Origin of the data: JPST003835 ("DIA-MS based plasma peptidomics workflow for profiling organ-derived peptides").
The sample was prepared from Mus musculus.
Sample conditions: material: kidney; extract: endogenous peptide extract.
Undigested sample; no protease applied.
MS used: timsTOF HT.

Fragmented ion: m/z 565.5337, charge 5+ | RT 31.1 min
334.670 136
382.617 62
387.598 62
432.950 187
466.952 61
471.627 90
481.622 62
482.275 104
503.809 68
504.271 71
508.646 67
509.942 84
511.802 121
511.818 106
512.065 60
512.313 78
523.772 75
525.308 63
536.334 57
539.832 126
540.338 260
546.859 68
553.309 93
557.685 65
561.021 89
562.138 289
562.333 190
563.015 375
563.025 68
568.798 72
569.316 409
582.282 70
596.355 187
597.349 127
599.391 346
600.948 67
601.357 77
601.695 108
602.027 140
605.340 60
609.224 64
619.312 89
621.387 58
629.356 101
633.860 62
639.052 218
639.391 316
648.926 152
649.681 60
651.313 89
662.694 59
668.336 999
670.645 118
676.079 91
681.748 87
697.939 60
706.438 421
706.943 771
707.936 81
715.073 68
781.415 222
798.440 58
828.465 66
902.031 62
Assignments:
mz,ion
599.391,y10^2
648.926,y11^2 +V
432.950,y11^3
706.438,y12^2 +D
563.015,y14^3 +FK
601.357,y15^3 +D
639.052,y16^3 +L
681.748,y17^3 +K
482.275,b4
553.309,b5 +A
668.336,b6 +D
334.670,b6^2
781.415,b7 +L
511.802,b9^2 +KL
569.316,b10^2 +D
509.942,b13^3 +FKD
651.313,b6-NH3
562.138,precursor-NH3^5
601.695,y15^3 isotope
602.027,y15^3 2nd isotope
639.391,y16^3 isotope
Possible peptides:
1) PRIDADLKLDFKDVLLRPKRSSLK (prob. 90%)
PTMs: none | Elemental formula: C127H219N37O35 | Precursor error: -6.1 ppm | Matched intensity: 54% | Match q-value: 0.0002 | Taxon: Mus musculus | Neutral mass: 2822.632 Da | Order not shown by the fragments: P1-D4, F11-K12, L15-K24